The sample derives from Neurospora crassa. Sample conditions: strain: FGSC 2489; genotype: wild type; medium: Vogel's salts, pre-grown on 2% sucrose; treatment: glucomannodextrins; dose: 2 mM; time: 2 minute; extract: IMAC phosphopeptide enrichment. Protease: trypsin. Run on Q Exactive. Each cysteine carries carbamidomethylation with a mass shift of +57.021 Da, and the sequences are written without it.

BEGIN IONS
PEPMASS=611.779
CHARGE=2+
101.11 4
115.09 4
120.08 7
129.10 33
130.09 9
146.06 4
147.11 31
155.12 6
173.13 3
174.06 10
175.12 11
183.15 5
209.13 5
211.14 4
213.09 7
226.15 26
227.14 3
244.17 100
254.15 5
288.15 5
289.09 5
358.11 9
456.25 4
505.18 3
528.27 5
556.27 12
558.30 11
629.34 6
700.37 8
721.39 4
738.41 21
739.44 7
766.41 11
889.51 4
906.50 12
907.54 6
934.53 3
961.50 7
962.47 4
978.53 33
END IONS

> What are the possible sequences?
{"[Acetyl]-MDSFAAPQGTR": "99%"}

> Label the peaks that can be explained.
- y_1+, 175.12
- y_5+, 558.30
- b_1+, 174.06
- b_3-H2O+, 358.11
- y_7+, 700.37
- imm(F), 120.08
- y_6+, 629.34
- b_2+, 289.09
- a_1+, 146.06
- b_4-H2O+, 505.18

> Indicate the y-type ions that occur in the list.
y1, y5, y6 and y7.

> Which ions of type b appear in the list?
b1 and b2.

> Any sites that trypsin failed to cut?
None.